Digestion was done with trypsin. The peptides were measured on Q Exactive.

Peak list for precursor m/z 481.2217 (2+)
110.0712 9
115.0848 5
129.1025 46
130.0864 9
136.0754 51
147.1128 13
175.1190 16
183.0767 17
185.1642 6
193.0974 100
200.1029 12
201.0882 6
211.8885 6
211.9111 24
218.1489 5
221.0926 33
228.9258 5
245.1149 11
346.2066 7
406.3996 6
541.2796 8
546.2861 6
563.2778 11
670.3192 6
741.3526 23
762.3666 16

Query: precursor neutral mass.
Mass (neutral) 960.429 Da, computed as (m/z − 1.00728) × 2.

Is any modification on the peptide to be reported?
No, none to report.

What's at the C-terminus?
The residue is lysine (K).

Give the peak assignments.
147.1128 (y1 +K), 218.1489 (y2 +A), 541.2796 (y5 +GEH), 670.3192 (y6 +E), 741.3526 (y7 +A), 221.0926 (b2 +GY), 129.1025 (y1-H2O), 130.0864 (y1-NH3), 193.0974 (a2), 183.0767 (AE-H2O internal), 201.0882 (AE internal), 110.0712 (imm H), 136.0754 (imm Y)

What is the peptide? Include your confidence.
GYAEGEHAK
Certainty: very high, 99%

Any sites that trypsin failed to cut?
None present.

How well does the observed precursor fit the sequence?
The expected m/z is 481.2223, making the error -1.3 ppm.

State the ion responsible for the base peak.
The ion observed at m/z 193.0974 is a2. It represents the first 2 residues (GY), charge 1+, minus CO.

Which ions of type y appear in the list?
y1, y2, y5, y6 and y7.